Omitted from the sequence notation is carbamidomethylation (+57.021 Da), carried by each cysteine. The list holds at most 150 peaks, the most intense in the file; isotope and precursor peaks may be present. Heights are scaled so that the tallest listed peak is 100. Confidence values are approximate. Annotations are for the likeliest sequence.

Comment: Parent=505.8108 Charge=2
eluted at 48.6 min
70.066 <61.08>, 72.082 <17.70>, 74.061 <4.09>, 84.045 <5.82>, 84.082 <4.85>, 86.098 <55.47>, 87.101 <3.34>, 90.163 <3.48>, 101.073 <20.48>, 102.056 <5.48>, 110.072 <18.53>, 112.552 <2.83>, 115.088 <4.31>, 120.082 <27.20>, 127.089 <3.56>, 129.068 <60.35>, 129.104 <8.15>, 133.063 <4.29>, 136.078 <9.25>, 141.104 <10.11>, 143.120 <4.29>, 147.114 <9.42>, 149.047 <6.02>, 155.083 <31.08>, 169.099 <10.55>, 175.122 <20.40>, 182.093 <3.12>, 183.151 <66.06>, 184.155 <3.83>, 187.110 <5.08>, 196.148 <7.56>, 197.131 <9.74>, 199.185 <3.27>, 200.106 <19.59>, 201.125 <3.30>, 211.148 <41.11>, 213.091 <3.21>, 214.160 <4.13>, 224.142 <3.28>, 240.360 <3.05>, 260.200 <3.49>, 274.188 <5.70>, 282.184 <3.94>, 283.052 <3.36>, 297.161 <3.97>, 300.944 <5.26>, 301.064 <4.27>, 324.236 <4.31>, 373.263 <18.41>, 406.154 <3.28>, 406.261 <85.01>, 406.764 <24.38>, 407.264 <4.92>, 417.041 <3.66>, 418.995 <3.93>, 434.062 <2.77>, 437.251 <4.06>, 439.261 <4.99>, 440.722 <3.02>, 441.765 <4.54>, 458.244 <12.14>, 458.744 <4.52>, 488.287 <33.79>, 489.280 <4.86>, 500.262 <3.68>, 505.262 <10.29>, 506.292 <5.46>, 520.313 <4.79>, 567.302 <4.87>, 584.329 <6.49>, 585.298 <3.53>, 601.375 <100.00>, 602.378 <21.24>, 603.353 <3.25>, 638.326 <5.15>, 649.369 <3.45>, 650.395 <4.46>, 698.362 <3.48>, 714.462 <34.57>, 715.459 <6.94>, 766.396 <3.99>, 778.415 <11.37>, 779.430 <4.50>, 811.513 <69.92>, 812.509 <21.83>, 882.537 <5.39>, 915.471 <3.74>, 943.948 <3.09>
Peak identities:
* 175.122 = y1+ +R
* 274.188 = y2+ +V
* 373.263 = y3+ +V
* 488.287 = y4+ +D
* 601.375 = y5+ +I
* 714.462 = y6+ +I
* 811.513 = y7+ +P
* 406.261 = y7++
* 129.068 = b2+ +GA
* 200.106 = b3+ +A
* 297.161 = b4+ +P
* 182.093 = b3-H2O+
* 101.073 = a2+
* 141.104 = AP-CO internal
* 169.099 = AP internal
* 183.151 = PI-CO internal
* 211.148 = PI internal
* 282.184 = API internal
* 439.261 = PIID internal
* 70.066 = Imm-P
* 72.082 = Imm-V
* 86.098 = Imm-L/I
* 87.101 = Imm-L/I iso1
* 184.155 = PI-CO internal iso1
* 406.764 = y7++ iso1
* 407.264 = y7++ iso2
* 602.378 = y5+ iso1
* 715.459 = y6+ iso1
Putative peptide: GAAPIIDVVR (confidence 0.99)
PTMs: none | Chemical formula: C45H79N13O13 | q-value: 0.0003 | Protein's organism: Homo sapiens | Observed mass: 1009.607 Da

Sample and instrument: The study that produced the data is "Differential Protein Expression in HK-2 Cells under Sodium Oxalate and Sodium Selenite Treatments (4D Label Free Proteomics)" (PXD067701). In terms of species, the sample is from Homo sapiens. Sample details: strain: HK-2; material: cells; treatment: sodium oxalate. Cleaved with trypsin. Note that the data were acquired on Q Exactive with HCD fragmentation.